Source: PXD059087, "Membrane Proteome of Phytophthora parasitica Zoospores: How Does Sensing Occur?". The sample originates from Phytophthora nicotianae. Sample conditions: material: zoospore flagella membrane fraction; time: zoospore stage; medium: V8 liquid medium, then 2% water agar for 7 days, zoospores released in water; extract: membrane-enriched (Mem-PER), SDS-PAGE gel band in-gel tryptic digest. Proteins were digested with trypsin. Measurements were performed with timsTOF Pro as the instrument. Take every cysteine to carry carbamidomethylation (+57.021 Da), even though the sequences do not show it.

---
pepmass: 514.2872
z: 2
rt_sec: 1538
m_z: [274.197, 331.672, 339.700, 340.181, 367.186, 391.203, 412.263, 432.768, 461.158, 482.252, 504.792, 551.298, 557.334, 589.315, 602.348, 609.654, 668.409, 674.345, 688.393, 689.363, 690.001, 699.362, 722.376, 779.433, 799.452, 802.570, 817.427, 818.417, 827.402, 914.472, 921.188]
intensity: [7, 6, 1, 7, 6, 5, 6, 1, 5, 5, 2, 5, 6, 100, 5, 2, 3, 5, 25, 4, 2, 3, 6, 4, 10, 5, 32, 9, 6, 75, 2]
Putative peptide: LPQ(+0.98)VPVSMR
Confidence: 0.98
Mods: deamidation on Q3
Chemical formula: C45H78N12O13S
Precursor error: +6.5 ppm
Share of listed intensity explained: 66%
Bonds covered: 4 of 8
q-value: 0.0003
Stretches of unproven order: P5-R9
Fragment ions: 340.181 is b3, 589.315 is y5, 688.393 is y6, 817.427 is y7, 914.472 is y8